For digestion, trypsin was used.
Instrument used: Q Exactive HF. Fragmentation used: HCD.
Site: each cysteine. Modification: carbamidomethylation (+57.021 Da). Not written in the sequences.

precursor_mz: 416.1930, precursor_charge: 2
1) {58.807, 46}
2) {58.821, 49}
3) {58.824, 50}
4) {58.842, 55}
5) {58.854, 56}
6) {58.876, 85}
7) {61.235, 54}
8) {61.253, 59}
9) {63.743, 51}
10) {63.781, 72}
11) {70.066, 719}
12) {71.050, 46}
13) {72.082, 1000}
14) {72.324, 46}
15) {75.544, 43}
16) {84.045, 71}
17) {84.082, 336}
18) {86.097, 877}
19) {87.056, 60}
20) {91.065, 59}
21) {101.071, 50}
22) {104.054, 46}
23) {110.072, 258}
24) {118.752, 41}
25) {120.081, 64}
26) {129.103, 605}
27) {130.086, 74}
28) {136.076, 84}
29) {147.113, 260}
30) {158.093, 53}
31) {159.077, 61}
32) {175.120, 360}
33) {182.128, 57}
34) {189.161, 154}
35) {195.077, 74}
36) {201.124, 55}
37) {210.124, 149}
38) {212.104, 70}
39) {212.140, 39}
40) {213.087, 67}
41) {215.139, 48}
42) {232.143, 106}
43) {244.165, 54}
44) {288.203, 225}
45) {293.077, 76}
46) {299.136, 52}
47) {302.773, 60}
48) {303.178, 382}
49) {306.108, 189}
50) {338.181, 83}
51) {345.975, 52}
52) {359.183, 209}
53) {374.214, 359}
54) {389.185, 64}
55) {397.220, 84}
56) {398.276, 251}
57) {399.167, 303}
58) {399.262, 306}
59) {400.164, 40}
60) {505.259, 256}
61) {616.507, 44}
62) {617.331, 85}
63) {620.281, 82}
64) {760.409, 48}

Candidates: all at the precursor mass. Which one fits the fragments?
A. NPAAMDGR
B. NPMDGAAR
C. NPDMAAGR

C
Matches (b and y ions) = 4 for A, 4 for B and 7 for C.

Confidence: 0.99
Peak annotations: 175.120: y1, 232.143: y2, 303.178: y3, 374.214: y4, 505.259: y5, 620.281: y6, 212.104: b2, 158.093: y1-NH3, 195.077: b2-NH3, 87.056: a1, 299.136: a3, 70.066: immonium P, 104.054: immonium M